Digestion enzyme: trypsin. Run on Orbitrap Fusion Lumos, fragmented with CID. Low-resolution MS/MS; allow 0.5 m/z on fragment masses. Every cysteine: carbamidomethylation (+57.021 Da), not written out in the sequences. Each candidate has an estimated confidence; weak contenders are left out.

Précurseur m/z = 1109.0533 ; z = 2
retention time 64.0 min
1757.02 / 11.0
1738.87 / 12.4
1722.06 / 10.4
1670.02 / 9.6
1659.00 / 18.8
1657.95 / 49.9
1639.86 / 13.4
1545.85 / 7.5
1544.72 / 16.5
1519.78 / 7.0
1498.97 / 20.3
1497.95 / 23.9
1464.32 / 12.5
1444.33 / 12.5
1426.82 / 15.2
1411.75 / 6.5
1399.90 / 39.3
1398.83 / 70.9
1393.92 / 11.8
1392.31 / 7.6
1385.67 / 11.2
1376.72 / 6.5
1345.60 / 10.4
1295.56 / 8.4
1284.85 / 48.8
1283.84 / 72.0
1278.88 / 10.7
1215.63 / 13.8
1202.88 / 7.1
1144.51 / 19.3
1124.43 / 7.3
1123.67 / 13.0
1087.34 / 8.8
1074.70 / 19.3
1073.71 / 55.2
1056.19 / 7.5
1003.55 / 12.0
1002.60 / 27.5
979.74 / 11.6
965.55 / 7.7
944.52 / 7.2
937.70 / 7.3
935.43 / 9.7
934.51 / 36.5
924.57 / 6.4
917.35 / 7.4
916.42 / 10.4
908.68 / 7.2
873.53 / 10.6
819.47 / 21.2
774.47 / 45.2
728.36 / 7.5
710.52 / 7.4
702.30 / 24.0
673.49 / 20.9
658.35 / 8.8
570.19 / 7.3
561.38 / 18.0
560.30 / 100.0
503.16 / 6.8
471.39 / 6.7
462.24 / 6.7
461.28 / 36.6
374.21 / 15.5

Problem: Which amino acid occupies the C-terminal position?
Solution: It is arginine (R).

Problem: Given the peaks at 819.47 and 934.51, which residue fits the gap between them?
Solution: The gap comes to 115.04. The residue that fits is aspartate (D), residue mass 115.03.

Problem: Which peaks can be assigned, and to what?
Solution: y3 +QAR (374.21), y4 +S (461.28), y6 +IV (673.49), y7 +T (774.47), y8 +V (873.53), y9 +E (1002.60), y10 +A (1073.71), y12 +PI (1283.84), y13 +D (1398.83), y14 +V (1497.95), y15 +C (1657.95), y17²⁺ +SE (937.70), b7 (819.47), b8 +D (934.51), b10 +PI (1144.51), b11 +A (1215.63), b14 +EVT (1544.72), b16 +IV (1757.02), b6-H2O (702.30), b8-H2O (916.42), b15-H2O (1639.86), b16-H2O (1738.87), b5 or y5 (560.30), y4 13C (462.24), b8-H2O 13C (917.35), b8 13C (935.43), y10 13C (1074.70), y12 13C (1284.85), y13 13C (1399.90), y14 13C (1498.97), b14 13C (1545.85), y15 13C (1659.00)

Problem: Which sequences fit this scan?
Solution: ITESECVDPIAEVTIVSQAR
Confidence: 0.90

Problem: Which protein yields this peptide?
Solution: Probable cytosol aminopeptidase (pepA, A0A9X5LTS8), residues 156 to 175 (shared; other genes: 2).